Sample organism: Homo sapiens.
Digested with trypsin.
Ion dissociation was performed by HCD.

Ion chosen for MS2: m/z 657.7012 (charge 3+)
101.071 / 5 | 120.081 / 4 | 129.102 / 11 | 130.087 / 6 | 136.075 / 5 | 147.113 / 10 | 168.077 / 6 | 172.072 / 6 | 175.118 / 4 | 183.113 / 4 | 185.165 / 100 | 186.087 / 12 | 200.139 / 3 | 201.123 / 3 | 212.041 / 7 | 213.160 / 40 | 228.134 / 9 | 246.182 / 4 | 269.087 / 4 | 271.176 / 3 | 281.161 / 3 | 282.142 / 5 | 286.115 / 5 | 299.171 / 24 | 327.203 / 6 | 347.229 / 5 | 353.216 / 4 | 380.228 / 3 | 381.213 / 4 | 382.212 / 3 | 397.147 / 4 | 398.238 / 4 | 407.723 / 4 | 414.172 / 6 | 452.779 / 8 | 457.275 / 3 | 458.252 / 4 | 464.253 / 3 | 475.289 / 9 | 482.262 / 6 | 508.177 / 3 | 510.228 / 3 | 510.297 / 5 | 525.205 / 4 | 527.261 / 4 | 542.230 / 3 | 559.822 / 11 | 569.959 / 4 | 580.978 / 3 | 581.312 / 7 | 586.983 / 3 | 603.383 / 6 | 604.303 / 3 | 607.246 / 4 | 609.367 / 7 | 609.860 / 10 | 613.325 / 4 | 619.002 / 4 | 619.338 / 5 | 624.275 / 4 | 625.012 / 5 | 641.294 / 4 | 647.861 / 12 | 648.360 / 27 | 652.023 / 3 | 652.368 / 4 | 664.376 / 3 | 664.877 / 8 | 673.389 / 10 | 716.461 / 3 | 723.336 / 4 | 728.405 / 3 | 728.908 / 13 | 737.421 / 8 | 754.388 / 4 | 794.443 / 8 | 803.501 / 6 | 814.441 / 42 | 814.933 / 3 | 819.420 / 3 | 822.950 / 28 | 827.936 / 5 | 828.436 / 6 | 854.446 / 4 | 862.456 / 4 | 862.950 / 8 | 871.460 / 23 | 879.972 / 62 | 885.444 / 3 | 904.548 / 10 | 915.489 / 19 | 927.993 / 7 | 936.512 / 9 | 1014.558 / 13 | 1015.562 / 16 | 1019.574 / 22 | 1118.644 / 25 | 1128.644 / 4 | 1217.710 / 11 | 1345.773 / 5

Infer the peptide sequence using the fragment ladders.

Precursor m/z = 657.7012, charge = 3+, neutral mass = 1970.082 Da.

y series, C-terminal residue first, counted from water plus a proton (19.018):
y1 147.113: +128.095 = K
y2 246.182: +99.069 = V
y3 347.229: +101.047 = T
y4 475.289: +128.060 = Q
y5 603.383: +128.094 = K
y6 716.461: +113.078 = L/I
y7 803.501: +87.040 = S
y8 904.548: +101.047 = T
y9 1019.574: +115.026 = D
y10 1118.644: +99.070 = V
y11 1217.710: +99.066 = V
y12 1345.773: +128.063 = Q
From the last y ion to the intact peptide (MH+): 625.32 = an unread stretch

The b-ion series, read from the N-terminus, with a start of 1.007 (one proton):
b2 213.160: +212.153 = a gap that could be L/I + V
b3 327.203: +114.043 = N
b 754.388: +427.185 = an unread stretch

From b 327.203, y 1345.773 and the neutral mass: 299.12 = an unread stretch

What the steps support is {212.153}N{299.12}QVVDTSLKQTVK; they leave the rest open. Any L could be I.

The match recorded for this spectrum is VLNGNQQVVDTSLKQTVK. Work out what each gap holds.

212.153: VL, 212.152 by calculation
299.12: GNQ, 299.123 by calculation
Its calculated mass is 1970.080 Da, and the precursor gives 1970.082.

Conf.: firm
Annotated peaks: Imm-Q (101.07), y1-H2O (129.10), y1-NH3 (130.09), y1 (147.11), internal-NG (172.07), internal-SL-H2O (183.11), a2 (185.17), internal-LN-CO (200.14), internal-SL (201.12), b2 (213.16), internal-LN (228.13), y2 (246.18), internal-NGN (286.12), b3 (327.20), y3 (347.23), internal-NGNQ (414.17), y8++ (452.78), y4-H2O (457.28), y4 (475.29), y9++ (510.30), y10++ (559.82), y16+++ (586.98), y5 (603.38), p-NH3+++ (652.02), y12-H2O++ (664.38), y12-NH3++ (664.88), y12++ (673.39), y6 (716.46), y13-H2O++ (728.41), y13-NH3++ (728.91), y13++ (737.42), b7 (754.39), y14++ (794.44), y7 (803.50), y15-NH3++ (814.44), y15++ (822.95), y16-NH3++ (871.46), y16++ (879.97), y8 (904.55), y17-NH3++ (927.99), y17++ (936.51), y9 (1019.57), y10 (1118.64), y11 (1217.71), y12 (1345.77)